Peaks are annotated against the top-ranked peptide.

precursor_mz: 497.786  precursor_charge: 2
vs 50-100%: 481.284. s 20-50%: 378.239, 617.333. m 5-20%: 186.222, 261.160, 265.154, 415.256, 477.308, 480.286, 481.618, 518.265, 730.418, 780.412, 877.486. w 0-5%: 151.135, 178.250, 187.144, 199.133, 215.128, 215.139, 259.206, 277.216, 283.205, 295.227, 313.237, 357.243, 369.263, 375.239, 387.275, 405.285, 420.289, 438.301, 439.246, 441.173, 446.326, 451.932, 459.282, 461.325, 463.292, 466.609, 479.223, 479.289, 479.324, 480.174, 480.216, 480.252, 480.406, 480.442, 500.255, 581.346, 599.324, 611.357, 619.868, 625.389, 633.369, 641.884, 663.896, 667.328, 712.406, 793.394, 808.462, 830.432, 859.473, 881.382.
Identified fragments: 265.154 [y(2)] | 378.239 [y(3)] | 215.139 [b(2)] | 617.333 [b(6)] | 730.418 [b(7)] | 877.486 [b(8)] | 599.324 [b(6)-H2O] | 712.406 [b(7)-H2O] | 859.473 [b(8)-H2O] | 187.144 [a(2)]
Candidates:
1. TLSCVIIFV (tentative, 50%)
2. TLSCIVIFV (tentative, 40%)

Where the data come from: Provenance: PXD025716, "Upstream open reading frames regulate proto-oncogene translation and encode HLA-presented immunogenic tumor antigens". Sample: Homo sapiens. Experimental condition: material: CD34-enriched hematopoietic progenitor cells from mobilized blood; clinical group: benign (no hematological malignancy); extract: HLA class I peptides (W6/32 immunoaffinity); method: nano-LC-MS/MS, Orbitrap Fusion Lumos, CID, positive. These are peptides measured without any protease digest. Fragmentation was carried out by CID.